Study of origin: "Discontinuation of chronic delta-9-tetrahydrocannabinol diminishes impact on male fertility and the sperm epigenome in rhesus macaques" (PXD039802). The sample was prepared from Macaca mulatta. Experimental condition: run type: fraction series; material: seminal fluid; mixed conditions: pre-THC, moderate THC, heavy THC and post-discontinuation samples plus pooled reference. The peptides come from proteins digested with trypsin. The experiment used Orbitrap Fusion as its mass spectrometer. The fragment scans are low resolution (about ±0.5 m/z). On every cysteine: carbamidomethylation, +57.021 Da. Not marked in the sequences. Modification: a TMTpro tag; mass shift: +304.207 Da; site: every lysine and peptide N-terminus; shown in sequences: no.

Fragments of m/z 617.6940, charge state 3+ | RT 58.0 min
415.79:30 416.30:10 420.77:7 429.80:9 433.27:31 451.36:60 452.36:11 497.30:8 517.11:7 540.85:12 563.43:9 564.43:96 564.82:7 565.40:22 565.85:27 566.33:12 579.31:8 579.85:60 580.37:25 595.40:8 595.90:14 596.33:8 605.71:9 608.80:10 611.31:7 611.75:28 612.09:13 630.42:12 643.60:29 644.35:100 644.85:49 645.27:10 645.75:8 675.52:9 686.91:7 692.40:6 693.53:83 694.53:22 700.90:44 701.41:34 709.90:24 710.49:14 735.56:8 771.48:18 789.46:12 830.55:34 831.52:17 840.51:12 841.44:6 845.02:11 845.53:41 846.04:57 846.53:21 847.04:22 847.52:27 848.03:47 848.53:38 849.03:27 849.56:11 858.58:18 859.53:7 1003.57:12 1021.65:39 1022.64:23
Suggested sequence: QPLQSYHELK [0.99]
PTMs: only the fixed ones | Monoisotopic mass: 1850.0547 Da | Bonds covered: 7 of 9 | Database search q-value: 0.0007 | Termini: one end was not made by the enzyme
Fragment annotation: 415.79: y4^2 | 420.77: b5-H2O^2 | 429.80: b5^2 | 433.27: b1 | 451.36: y1 | 452.36: y1 13C | 497.30: y5^2 | 540.85: y6^2 | 564.43: y2 | 579.85: b7^2 | 611.75: precursor-H2O^3 | 644.35: b8^2 | 675.52: y3-H2O | 693.53: y3 | 694.53: y3 13C | 700.90: b9^2 | 709.90: y9^2 | 771.48: b4 | 830.55: y4 | 831.52: y4 13C | 840.51: b5-H2O | 841.44: b5-H2O 13C | 858.58: b5 | 859.53: b5 13C | 1003.57: b6-H2O | 1021.65: b6 | 1022.64: b6 13C